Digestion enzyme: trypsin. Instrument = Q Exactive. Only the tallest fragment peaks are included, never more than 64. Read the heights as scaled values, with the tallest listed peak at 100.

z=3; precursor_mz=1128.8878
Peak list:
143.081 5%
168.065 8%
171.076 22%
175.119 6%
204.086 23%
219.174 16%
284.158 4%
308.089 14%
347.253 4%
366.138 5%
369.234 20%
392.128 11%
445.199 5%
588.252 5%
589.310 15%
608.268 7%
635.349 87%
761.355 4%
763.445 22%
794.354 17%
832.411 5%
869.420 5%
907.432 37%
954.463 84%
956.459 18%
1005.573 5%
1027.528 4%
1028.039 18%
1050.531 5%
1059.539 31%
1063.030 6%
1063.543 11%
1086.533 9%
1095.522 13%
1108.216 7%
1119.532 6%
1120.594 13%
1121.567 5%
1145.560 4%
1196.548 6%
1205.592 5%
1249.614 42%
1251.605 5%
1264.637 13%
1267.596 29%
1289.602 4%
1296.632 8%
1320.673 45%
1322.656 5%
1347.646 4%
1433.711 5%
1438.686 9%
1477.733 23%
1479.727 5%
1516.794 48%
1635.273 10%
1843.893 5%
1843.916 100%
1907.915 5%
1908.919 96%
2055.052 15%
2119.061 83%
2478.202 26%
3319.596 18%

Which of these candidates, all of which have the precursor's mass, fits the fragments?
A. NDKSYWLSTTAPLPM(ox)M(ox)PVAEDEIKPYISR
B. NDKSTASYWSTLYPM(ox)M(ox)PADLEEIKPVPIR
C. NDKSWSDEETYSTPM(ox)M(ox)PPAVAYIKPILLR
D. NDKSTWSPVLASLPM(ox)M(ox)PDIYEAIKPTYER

Which one? A, NDKSYWLSTTAPLPM(ox)M(ox)PVAEDEIKPYISR.

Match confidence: 0.99
Fragment ions: y1 175.119, y5 635.349, y6 763.445, y8 1005.573, y9 1120.594, y11 1320.673, y13 1516.794, y14++ 832.411, y16 1907.915, y16++ 954.463, y18++ 1059.539, y20++ 1145.560, y22 2478.202, b4 445.199, b5 608.268, b6 794.354, b7 907.432, b9 1095.522, b10 1196.548, b11 1267.596, b13 1477.733, y16-CH4SO 1843.916, y18-CH4SO++ 1027.528, y18-H2O++ 1050.531, y19-NH3++ 1086.533, b3-NH3++ 171.076, internal PM(ox)M(ox) 392.128, internal PM(ox)M(ox)PV 588.252